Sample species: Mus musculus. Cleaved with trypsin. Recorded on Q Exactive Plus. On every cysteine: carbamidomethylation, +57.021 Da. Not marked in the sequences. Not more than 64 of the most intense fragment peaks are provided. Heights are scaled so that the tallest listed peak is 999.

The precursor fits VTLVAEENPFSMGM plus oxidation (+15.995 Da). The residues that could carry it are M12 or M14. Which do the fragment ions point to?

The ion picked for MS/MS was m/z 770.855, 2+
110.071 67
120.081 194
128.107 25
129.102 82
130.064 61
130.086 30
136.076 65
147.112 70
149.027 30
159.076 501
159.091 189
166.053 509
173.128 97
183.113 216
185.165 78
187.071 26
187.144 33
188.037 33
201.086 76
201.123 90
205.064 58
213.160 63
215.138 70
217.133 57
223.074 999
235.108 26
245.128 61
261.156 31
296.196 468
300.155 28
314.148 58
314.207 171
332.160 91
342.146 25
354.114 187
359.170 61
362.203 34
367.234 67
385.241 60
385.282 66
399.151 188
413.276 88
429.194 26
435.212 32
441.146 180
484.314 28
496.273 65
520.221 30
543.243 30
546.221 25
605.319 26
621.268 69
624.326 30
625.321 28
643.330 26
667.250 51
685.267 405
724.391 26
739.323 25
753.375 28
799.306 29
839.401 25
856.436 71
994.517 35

y1 at 166.053 and y2 at 223.074 can be explained by M14 but not by M12. The answer is M14, corresponding to VTLVAEENPFSMGM[+15.9949].

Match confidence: 0.99
Assigned peaks: imm(F) (120.081); y2-CH4SO (159.076); y1 (166.053); a2 (173.128); b2-H2O (183.113); int LV-CO (185.165); int TL-CO (187.144); int AE (201.086); b2 (201.123); y2-H2O (205.064); int LV (213.160); int TL (215.138); int PF-CO (217.133); y2 (223.074); int FS (235.108); int PF (245.128); b3-H2O (296.196); int VAE (300.155); int PFS-H2O (314.148); b3 (314.207); int PFS (332.160); y3 (354.114); int NPF (359.170); int TLVA (385.241); a4 (385.282); b4 (413.276); int VAEE (429.194); y4 (441.146); b5 (484.314); int PFSMG (520.221); y6-CH4SO (621.268); y6-H2O (667.250); y6 (685.267); b7-H2O (724.391); y7 (799.306); b8 (856.436)